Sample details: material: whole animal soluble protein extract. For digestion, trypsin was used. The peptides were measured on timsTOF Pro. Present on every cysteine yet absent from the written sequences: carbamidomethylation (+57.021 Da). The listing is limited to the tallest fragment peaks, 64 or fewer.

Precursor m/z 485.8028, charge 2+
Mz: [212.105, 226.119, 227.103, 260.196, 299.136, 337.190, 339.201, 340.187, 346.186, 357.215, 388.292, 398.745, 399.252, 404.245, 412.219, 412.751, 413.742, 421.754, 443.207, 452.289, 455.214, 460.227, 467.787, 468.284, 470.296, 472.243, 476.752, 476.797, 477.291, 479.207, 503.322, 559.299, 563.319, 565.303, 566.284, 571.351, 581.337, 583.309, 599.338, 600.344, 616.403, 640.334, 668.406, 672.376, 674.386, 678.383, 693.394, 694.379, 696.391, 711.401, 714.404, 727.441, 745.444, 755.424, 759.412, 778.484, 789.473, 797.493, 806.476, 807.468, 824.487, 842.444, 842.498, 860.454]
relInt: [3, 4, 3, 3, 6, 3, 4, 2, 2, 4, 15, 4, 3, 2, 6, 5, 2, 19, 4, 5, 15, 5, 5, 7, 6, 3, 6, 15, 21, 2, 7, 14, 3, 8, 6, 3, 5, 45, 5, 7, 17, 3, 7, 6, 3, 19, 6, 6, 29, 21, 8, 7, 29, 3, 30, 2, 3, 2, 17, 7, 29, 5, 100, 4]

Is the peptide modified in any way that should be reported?
No modifications to list.

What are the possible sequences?
KPELDKLK (almost certain)

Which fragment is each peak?
- 227.103: int PE
- 260.196: y(2)+
- 337.190: b(3)-H2O+
- 340.187: int PEL
- 357.215: int LDK
- 388.292: y(3)+
- 412.751: b(7)++
- 421.754: y(7)++
- 455.214: int PELD
- 468.284: b(4)+
- 470.296: int LDKL
- 476.797: precursor-H2O++
- 477.291: precursor-NH3++
- 503.322: y(4)+
- 565.303: b(5)-H2O+
- 566.284: b(5)-NH3+
- 583.309: b(5)+
- 616.403: y(5)+
- 693.394: b(6)-H2O+
- 694.379: b(6)-NH3+
- 696.391: int PELDKL
- 711.401: b(6)+
- 727.441: y(6)-H2O+
- 745.444: y(6)+
- 806.476: b(7)-H2O+
- 807.468: b(7)-NH3+
- 824.487: b(7)+
- 842.498: y(7)+

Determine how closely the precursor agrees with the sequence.
By calculation the m/z is 485.8002, which means an error of +5.3 ppm.